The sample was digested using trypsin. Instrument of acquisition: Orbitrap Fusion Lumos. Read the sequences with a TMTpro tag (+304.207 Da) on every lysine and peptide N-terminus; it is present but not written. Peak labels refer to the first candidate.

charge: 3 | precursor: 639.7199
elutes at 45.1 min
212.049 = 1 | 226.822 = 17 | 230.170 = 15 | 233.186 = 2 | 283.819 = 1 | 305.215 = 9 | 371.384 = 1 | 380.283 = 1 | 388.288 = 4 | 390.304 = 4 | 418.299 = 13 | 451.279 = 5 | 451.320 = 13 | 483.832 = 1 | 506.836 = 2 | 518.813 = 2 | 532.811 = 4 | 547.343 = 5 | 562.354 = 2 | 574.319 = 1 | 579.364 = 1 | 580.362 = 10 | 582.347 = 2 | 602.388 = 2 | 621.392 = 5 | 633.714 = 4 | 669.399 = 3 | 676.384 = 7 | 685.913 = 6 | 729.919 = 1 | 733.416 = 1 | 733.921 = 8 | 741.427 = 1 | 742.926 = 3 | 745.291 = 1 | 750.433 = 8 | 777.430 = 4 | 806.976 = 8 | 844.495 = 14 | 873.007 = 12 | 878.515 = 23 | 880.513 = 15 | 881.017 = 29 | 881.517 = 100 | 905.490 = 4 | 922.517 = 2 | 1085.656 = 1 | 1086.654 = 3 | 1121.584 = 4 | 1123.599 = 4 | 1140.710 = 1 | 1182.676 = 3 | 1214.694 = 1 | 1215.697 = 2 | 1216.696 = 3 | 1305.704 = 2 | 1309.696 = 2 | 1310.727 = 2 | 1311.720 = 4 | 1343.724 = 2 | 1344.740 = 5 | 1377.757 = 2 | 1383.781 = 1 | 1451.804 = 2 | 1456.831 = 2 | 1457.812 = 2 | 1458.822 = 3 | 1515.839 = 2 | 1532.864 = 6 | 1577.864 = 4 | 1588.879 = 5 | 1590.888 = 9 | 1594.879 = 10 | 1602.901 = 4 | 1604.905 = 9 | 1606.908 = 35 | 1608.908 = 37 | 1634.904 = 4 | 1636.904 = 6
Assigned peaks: y1 (451.320); y2 (580.362); y3^2+ (506.836); y5^2+ (621.392); y6^2+ (685.913); y7^2+ (750.433); b1 (418.299); b2 (547.343); b3 (676.384); b4 (777.430); b5 (905.490); b6^2+ (669.399); b7^2+ (733.921); y2-H2O (562.354); y7-H2O^2+ (741.427); a1 (390.304); precursor-H2O^3+ (633.714); whole tag (305.215)
Suggested sequence: IEETQKEK (prob. 0.99)
Modified residues: only the fixed ones
Molecular formula: C66[13C]21H148N14[15N]6O26
Theoretical neutral mass: 1916.1400 Da
Share of listed intensity explained: 19%
Backbone bonds with an ion: 7 of 7
Observed mass: 1916.138 Da
Order taken from the database: none